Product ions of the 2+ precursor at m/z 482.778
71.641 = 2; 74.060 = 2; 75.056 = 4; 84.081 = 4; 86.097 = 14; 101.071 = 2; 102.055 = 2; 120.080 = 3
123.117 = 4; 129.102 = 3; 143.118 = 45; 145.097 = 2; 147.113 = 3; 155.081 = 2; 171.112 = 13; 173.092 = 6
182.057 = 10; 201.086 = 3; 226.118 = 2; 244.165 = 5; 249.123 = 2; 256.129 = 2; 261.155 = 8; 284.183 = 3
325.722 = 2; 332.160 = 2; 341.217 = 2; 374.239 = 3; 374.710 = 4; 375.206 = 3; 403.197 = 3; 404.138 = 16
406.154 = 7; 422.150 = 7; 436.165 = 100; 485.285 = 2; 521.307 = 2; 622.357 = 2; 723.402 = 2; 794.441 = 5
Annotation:
| m/z | ion |
|---|---|
| 147.11 | y1 |
| 261.16 | y2 |
| 374.24 | y3 |
| 521.31 | y4 |
| 622.36 | y5 |
| 723.40 | y6 |
| 794.44 | y7 |
| 171.11 | b2 |
| 129.10 | y1-18 |
| 143.12 | a2 |
| 74.06 | imm. T |
| 84.08 | imm. K-17 |
| 86.10 | imm. L/I |
| 120.08 | imm. F |
Suggested sequence: GIATTFINK - 99%
Formula: C44H73N11O13
Bonds covered: 7 of 8
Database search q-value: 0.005
Protein's organism: Homo sapiens
Measured neutral mass: 963.541 Da

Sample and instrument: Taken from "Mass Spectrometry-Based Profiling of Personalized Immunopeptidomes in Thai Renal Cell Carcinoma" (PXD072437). Organism: Homo sapiens. Sample conditions: material: kidney tumour tissue; clinical group: renal cell carcinoma; extract: HLA class I immunopeptides (W6/32 immunoprecipitation); fraction: 2. Peptides analyzed as is, no protease digest. Tandem mass spectra were obtained on Q Exactive HF.